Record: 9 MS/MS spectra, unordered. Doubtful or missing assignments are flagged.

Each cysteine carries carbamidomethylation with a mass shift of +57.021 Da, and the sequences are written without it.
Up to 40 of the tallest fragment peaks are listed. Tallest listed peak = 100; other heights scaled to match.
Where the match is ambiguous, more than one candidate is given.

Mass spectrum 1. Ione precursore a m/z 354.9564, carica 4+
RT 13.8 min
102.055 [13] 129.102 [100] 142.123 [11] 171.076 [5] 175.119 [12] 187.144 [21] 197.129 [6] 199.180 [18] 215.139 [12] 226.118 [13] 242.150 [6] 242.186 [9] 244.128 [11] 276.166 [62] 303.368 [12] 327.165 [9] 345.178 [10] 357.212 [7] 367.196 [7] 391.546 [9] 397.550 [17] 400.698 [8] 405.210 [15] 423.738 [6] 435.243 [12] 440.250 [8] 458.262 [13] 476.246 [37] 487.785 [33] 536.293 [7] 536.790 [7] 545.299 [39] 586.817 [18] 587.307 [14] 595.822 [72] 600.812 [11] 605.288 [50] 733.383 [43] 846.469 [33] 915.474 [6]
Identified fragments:
ion	m/z
immonium E	102.055
y1	175.119
internal LT-CO	187.144
internal LT-H2O	197.129
a2	199.180
internal LT	215.139
internal KL	242.186
internal DK	244.128
y2	276.166
internal TDK-H2O	327.165
internal TDK	345.178
internal DKL	357.212
y6 2+	367.196
y10 3+	397.550
y3	405.210
y7 2+	423.738
y11 3+	435.243
internal LTDK	458.262
y4	476.246
y8 2+	487.785
y9-H2O 2+	536.293
y9-NH3 2+	536.790
y9 2+	545.299
y10-H2O 2+	586.817
y10-NH3 2+	587.307
y10 2+	595.822
y5	605.288
y6	733.383
y7	846.469
Leading candidate: ILTDKLKEAETR - 99%

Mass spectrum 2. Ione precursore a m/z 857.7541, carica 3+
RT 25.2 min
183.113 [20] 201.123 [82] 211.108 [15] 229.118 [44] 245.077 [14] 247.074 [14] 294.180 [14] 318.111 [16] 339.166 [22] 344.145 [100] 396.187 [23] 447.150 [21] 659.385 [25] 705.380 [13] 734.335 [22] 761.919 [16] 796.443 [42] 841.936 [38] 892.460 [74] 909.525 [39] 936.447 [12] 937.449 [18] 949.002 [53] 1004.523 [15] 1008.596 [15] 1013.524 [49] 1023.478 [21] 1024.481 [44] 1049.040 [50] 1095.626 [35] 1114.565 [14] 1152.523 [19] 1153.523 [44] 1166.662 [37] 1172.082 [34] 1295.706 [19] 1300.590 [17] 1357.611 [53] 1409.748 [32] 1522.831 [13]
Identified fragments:
ion	m/z
a2	201.123
b2-H2O	211.108
b2	229.118
internal ED	245.077
internal DM	247.074
internal DMA	318.111
b3	344.145
y5	659.385
y12 2+	705.380
y13 2+	761.919
y6	796.443
y14 2+	841.936
y15 2+	892.460
y7	909.525
y16 2+	949.002
y17-H2O 2+	1004.523
y8	1008.596
y17 2+	1013.524
y18 2+	1049.040
y9	1095.626
y19 2+	1114.565
y10	1166.662
y20 2+	1172.082
y11	1295.706
y12	1409.748
y13	1522.831
Leading candidate: VEDMAELTCLNEASVLHNLKER - 99%

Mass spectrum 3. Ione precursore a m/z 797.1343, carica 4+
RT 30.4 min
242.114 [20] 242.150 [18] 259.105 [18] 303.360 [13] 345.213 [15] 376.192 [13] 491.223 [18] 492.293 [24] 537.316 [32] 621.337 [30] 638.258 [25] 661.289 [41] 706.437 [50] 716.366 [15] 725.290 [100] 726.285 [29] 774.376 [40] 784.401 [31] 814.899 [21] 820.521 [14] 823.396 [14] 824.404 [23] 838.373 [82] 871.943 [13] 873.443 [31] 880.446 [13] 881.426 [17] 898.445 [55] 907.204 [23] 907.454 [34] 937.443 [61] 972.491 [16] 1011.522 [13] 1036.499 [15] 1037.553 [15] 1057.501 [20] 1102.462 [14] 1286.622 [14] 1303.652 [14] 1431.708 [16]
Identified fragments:
ion	m/z
b2	242.150
y3	376.192
y4	491.223
y5	638.258
y6-CH4SO	661.289
b11 2+	716.366
y6	725.290
y7-CH4SO	774.376
b13-H2O 2+	814.899
y7	838.373
b14-NH3 2+	871.943
y8-CH4SO	873.443
b14 2+	880.446
y8	937.443
y9	1036.499
b10-NH3	1286.622
b10	1303.652
b11	1431.708
Leading candidate: QLYEEEIRELQSQISDTSVVLSM[Oxidation]DNSR - 90%

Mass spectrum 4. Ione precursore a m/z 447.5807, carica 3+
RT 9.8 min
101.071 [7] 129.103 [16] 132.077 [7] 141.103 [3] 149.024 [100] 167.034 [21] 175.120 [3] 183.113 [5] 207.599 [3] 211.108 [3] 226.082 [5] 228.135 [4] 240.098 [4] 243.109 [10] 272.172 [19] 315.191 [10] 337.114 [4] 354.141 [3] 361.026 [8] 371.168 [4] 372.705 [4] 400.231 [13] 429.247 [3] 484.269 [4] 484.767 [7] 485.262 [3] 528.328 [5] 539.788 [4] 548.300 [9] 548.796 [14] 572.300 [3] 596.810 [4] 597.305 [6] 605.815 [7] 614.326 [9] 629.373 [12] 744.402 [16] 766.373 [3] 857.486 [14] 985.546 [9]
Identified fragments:
ion	m/z
immonium Q	101.071
y1	175.120
b2-NH3	211.108
b2	228.135
internal NQ	243.109
y2	272.172
y5 2+	315.191
internal NQQ	371.168
y6 2+	372.705
y3	400.231
y7 2+	429.247
y8-H2O 2+	484.269
y8-NH3 2+	484.767
y4	528.328
y9-H2O 2+	548.300
y9-NH3 2+	548.796
y10-NH3 2+	605.815
y10 2+	614.326
y5	629.373
y6	744.402
y7	857.486
y8	985.546
Leading candidate: INQQLDTKQPR - 99%

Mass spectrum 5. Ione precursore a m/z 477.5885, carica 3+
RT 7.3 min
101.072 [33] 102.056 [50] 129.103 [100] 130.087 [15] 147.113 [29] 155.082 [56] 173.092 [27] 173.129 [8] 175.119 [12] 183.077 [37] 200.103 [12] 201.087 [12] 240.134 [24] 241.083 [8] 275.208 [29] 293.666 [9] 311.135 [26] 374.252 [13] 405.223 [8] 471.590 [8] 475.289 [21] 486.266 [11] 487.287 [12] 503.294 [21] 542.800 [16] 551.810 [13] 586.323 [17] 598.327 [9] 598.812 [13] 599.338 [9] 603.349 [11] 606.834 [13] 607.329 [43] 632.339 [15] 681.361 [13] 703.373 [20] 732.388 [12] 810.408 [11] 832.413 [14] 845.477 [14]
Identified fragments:
ion	m/z
immonium Q	101.072
a1	102.056
y1-H2O	129.103
y1-NH3	130.087
y1	147.113
a2	173.092
b2-H2O	183.077
internal AQ	200.103
b2	201.087
y2	275.208
y5-NH3 2+	293.666
b3-H2O	311.135
parent-H2O 3+	471.590
y4	475.289
y8 2+	487.287
y9-H2O 2+	542.800
y9 2+	551.810
y5-NH3	586.323
y5	603.349
y10-H2O 2+	606.834
y10-NH3 2+	607.329
b6-H2O	681.361
y6	732.388
b7-H2O	810.408
y7	845.477
Leading candidate: EAQEKLEQAEKK - 99%

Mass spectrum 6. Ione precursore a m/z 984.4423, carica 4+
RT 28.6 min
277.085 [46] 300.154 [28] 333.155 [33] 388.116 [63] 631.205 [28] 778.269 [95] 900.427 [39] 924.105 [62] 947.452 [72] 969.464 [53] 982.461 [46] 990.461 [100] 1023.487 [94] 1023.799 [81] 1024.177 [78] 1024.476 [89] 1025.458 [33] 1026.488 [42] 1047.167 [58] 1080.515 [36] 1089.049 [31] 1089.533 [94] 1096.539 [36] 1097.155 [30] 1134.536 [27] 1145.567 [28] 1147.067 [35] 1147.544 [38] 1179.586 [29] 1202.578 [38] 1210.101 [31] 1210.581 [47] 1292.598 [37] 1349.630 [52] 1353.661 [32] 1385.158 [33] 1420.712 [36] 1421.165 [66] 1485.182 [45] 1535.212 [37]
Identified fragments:
ion	m/z
b2	277.085
internal AVE	300.154
internal NFA	333.155
b3-H2O	388.116
b5-H2O	631.205
b6-H2O	778.269
y24 3+	947.452
y16 2+	982.461
y25 3+	990.461
y26 3+	1023.487
y27 3+	1047.167
y18-H2O 2+	1080.515
y18 2+	1089.533
y19 2+	1147.067
y20-NH3 2+	1202.578
y21 2+	1292.598
y22 2+	1349.630
y23 2+	1385.158
y25 2+	1485.182
Leading candidate: EM[Oxidation]EENFAVEAANYQDTIGRLQDEIQNM[Oxidation]KEEMAR - 55% or EM[Oxidation]EENFAVEAANYQDTIGRLQDEIQNMKEEM[Oxidation]AR - 30%

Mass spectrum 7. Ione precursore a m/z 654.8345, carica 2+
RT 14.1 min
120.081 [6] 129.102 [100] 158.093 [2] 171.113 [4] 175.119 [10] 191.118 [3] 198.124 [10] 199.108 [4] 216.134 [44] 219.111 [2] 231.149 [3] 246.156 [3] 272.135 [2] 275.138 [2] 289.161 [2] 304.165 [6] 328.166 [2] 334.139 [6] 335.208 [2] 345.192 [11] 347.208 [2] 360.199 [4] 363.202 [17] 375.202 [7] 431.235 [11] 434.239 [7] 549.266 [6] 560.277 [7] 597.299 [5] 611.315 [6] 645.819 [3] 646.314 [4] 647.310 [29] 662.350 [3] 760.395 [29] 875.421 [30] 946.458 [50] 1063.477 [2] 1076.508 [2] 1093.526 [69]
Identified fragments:
ion	m/z
immonium F	120.081
y1-NH3	158.093
y1	175.119
internal FA-CO	191.118
b2-H2O	198.124
b2-NH3	199.108
b2	216.134
internal FA	219.111
y2-NH3	272.135
y2	289.161
internal FAD	334.139
a3	335.208
b3-H2O	345.192
internal KFA	347.208
y3	360.199
b3	363.202
y4	431.235
b4	434.239
b5	549.266
y5	560.277
y11 2+	611.315
parent-H2O 2+	645.819
parent-NH3 2+	646.314
y6	647.310
b6	662.350
y7	760.395
y8	875.421
y9	946.458
y10-NH3	1076.508
y10	1093.526
Leading candidate: SKFADLSEAANR - 90%

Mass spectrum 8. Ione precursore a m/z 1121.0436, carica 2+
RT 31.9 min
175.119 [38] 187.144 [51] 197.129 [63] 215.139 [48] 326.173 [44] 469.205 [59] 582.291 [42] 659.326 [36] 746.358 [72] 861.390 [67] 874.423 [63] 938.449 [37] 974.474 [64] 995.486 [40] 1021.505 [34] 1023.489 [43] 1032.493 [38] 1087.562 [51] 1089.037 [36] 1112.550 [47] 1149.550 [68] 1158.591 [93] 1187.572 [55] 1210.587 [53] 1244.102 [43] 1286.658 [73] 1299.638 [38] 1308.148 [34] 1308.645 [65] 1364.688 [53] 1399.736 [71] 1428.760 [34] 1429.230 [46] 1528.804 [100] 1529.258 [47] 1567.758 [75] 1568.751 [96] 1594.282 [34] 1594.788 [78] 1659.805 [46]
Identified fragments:
ion	m/z
y1	175.119
b4	469.205
b5	582.291
y5	659.326
y6	746.358
y7	861.390
y8	974.474
y9	1087.562
parent-NH3 2+	1112.550
y10	1158.591
y11	1286.658
y12	1399.736
y14	1659.805
Leading candidate: [Gln->pyro-Glu]-QNKDLMELQALIDSHFEAR - 90%

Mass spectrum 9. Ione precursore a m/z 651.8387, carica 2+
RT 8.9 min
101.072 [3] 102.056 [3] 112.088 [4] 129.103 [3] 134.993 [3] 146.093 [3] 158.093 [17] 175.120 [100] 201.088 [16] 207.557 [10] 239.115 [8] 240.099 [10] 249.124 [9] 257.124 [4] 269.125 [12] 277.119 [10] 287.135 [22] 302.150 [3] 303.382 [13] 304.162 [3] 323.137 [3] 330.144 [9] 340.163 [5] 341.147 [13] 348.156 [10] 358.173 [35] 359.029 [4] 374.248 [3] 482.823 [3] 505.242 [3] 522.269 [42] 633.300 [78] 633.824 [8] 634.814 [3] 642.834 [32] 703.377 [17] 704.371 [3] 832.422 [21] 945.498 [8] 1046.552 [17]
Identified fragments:
ion	m/z
a1	101.072
immonium E	102.056
immonium R-NH3	112.088
y1-NH3	158.093
y1	175.120
internal EA	201.088
b2-H2O	239.115
b2-NH3	240.099
b2	257.124
b3-H2O	340.163
b3-NH3	341.147
b3	358.173
y3	374.248
parent-H2O 2+	642.834
y6	703.377
y7	832.422
y8	945.498
y9	1046.552
Leading candidate: QQTLEAEEAKR - 99%

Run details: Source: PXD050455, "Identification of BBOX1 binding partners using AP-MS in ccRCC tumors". The sample was sourced from Homo sapiens. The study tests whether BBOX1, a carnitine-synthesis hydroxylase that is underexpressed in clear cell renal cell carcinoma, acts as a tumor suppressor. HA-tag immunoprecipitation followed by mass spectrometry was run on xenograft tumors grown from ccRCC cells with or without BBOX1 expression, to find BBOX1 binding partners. Tumor lysates were ultracentrifuged and about 60 mg protein was immunoprecipitated with HA-agarose. Eluates in 8M urea were TCA-precipitated, reduced, alkylated, trypsin-digested and C18-desalted. Technical duplicates were run on Easy nLC 1200 with Q Exactive HF. Sample details: material: cell-derived xenograft tumor; extract: HA-agarose immunoprecipitate, tryptic digest. For digestion, trypsin was used. Fragmentation: HCD; instrument: Q Exactive HF.